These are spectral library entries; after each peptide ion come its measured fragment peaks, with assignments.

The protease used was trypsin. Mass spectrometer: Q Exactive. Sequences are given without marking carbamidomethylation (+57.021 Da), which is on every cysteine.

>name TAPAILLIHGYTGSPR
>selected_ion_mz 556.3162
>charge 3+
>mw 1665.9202
|mass/charge|intensity|label|
|:-:|:-:|:-:|
|101.069|10||
|102.055|8||
|110.072|50|imm H|
|120.081|46||
|129.103|13||
|136.076|14|imm Y|
|141.102|24||
|143.118|7||
|145.097|34|a2|
|147.113|10||
|157.134|10||
|159.076|10||
|169.097|40||
|173.093|7|b2|
|175.119|10|y1|
|185.129|14||
|195.088|5||
|199.181|15||
|200.140|11||
|221.103|6||
|223.108|6||
|226.155|5||
|227.176|19||
|233.165|11||
|244.166|32||
|251.102|6||
|255.146|6|y2-NH3|
|258.144|5||
|261.160|25||
|282.181|22|int. PAI|
|285.102|6||
|298.213|16|int. AIL|
|299.171|5||
|301.130|12||
|303.213|7||
|306.144|8||
|340.260|5|int. ILL|
|366.130|14||
|388.258|6||
|395.267|13|int. PAIL|
|399.145|8||
|455.262|5||
|489.278|12||
|508.351|7|int. PAILL|
|517.274|6|y5|
|546.214|9||
|596.258|12||
|660.256|26||
|675.348|11||
|680.338|10|y6|
|722.377|10||
|737.356|53|y7|
|746.317|8||
|806.472|5||
|838.401|13||
|850.441|9||
|874.418|100|y8|
|892.473|7||
|985.476|22||
|987.503|29|y9|
|1098.547|8||
|1100.588|14|y10|
|1213.654|15||
|1397.785|10|y13|
Confidence in the match: 0.99

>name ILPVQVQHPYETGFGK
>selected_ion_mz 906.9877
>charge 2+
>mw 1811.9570
|mass/charge|intensity|label|
|:-:|:-:|:-:|
|129.101|12|y1-H2O|
|130.087|3|y1-NH3|
|147.113|9|y1|
|169.134|17|int. PV-CO|
|183.150|6|int. LP-CO|
|186.124|3|y2-H2O|
|197.129|11|int. PV|
|199.181|15|a2|
|204.135|12|y2|
|211.145|3|int. LP|
|226.155|8||
|227.175|7|b2|
|244.166|65||
|268.130|4||
|311.172|2||
|324.229|3|b3|
|325.187|32|int. PVQ|
|326.172|31||
|339.167|9||
|351.203|6|y3|
|359.193|5||
|390.168|3|int. PYE|
|408.225|7|y4|
|424.256|11|int. PVQV|
|436.221|4||
|438.273|3|int. LPVQ|
|441.284|3||
|455.261|7|int. VQVQ|
|509.272|15|y5|
|537.343|3||
|552.315|12|int. PVQVQ|
|569.330|14||
|620.309|4|y6-H2O|
|630.259|4||
|638.314|8|y6|
|648.271|2||
|661.380|7||
|667.312|3||
|686.837|3|y12-H2O(2+)|
|689.374|21|int. PVQVQH|
|695.305|4|int. PYETGF|
|785.399|5||
|792.426|6||
|801.376|10|y7|
|855.406|3||
|880.428|7|y8-H2O|
|898.431|100|y8|
|1017.480|17|y9-H2O|
|1035.490|34|y9|
|1078.539|6||
|1145.533|6|y10-H2O|
|1146.531|18|y10-NH3|
|1163.552|12|y10|
|1236.601|3||
|1262.616|31|y11|
|1356.656|2||
|1373.660|31|y12-NH3|
|1383.666|5||
|1390.672|17|y12|
|1489.747|3|y13|
|1582.045|4||
|1586.793|95|y14|
|1588.809|7||
|1699.882|4|y15|
Confidence in the match: 0.99

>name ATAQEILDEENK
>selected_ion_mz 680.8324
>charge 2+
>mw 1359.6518
|mass/charge|intensity|label|
|:-:|:-:|:-:|
|100.076|12||
|110.071|15||
|120.080|12||
|127.086|12||
|129.102|80|y1-H2O|
|130.086|16|y1-NH3|
|136.075|17||
|145.096|45|a2|
|147.112|22|y1|
|155.081|60|b2-H2O|
|173.091|35|b2|
|173.128|11||
|181.096|10||
|183.075|14||
|187.146|10||
|200.102|55|int. AQ|
|201.134|19||
|215.137|10||
|226.118|44|b3-H2O|
|244.129|12|b3|
|245.078|9|int. DE|
|258.108|20|int. QE|
|261.155|42|y2|
|329.144|10|int. AQE|
|355.159|11|b4-NH3|
|371.531|9||
|372.185|24|b4|
|374.120|10|int. DEE|
|390.199|11|y3|
|442.642|22||
|452.081|9||
|501.229|13|b5|
|519.238|47|y4|
|634.266|100|y5|
|747.349|46|y6|
|786.041|11||
|860.433|26|y7|
|950.594|15||
|1019.820|10||
|1225.427|13||
|1245.210|14||
Confidence in the match: 0.99

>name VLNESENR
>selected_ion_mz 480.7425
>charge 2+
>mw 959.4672
|mass/charge|intensity|label|
|:-:|:-:|:-:|
|67.264|1||
|70.066|3||
|72.082|59|imm V|
|73.353|1||
|78.743|1||
|80.806|1||
|80.810|1||
|82.246|1||
|83.061|1||
|84.082|9||
|86.097|62|imm L/I|
|87.056|6|imm N|
|87.542|1||
|110.072|16||
|111.724|1||
|112.087|2|imm R-NH3|
|126.200|1||
|129.103|13||
|130.086|2||
|136.076|3||
|147.113|5||
|151.360|1||
|158.093|1|y1-NH3|
|165.858|1||
|166.061|2||
|175.119|12|y1|
|176.295|1||
|185.165|49|a2|
|190.445|1||
|192.200|1||
|199.639|15||
|204.795|1||
|213.160|12|b2|
|215.122|1||
|216.098|2|int. NE-CO|
|228.134|2|int. LN|
|244.093|3|int. NE|
|251.150|3||
|272.137|4|y2-NH3|
|273.135|2||
|289.162|10|y2|
|301.130|7||
|304.345|2||
|353.125|7||
|375.208|2||
|399.198|12||
|402.245|2||
|418.205|3|y3|
|505.237|26|y4|
|531.290|6||
|612.350|3||
|616.269|2|y5-H2O|
|634.281|16|y5|
|654.229|2||
|660.330|17||
|695.796|3||
|731.296|19|y6-NH3|
|748.323|100|y6|
|759.289|3||
|844.381|4|y7-NH3|
|861.409|11|y7|
|974.797|3||
Confidence in the match: 0.99